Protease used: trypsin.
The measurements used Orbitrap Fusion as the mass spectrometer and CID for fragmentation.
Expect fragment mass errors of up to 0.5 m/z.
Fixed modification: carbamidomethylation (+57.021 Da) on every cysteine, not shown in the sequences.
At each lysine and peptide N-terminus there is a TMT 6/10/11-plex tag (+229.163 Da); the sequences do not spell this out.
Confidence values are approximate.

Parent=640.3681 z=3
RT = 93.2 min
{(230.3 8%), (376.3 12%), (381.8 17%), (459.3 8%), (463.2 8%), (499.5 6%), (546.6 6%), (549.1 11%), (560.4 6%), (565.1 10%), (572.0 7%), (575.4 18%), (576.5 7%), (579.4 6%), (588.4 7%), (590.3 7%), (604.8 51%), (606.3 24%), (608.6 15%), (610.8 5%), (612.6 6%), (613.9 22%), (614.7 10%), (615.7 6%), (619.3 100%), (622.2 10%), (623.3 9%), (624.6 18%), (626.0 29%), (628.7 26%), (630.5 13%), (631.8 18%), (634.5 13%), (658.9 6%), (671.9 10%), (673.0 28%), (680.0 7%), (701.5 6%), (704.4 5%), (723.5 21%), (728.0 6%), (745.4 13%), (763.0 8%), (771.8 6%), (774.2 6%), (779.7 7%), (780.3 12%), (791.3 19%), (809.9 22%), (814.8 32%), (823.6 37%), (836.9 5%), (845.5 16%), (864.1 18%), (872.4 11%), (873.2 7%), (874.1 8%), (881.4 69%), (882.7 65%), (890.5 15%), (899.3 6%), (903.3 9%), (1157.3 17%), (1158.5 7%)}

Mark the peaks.
| m/z | ion |
|---|---|
| 575.4 | y5 |
| 704.4 | y6 +E |
| 791.3 | y7 +S |
| 890.5 | y8 +V |
| 579.4 | y11^2+ +PGL |
| 809.9 | y15^2+ |
| 459.3 | b3 +AAS |
| 606.3 | b4 +F |
| 381.8 | b5^2+ +R |
| 565.1 | b9^2+ |
| 608.6 | b10^2+ +S |
| 673.0 | b11^2+ +E |
| 723.5 | b12^2+ +T |
| 780.3 | b13^2+ +L |
| 823.6 | b14^2+ +S |
| 588.4 | b4-18 |
| 745.4 | b5-17 |
| 864.1 | b15-18^2+ |
| 634.5 | precursor-18^3+ |
| 576.5 | y5 isotope |

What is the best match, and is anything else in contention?
- AASFRPGLVSETLSVR (prob. 0.99)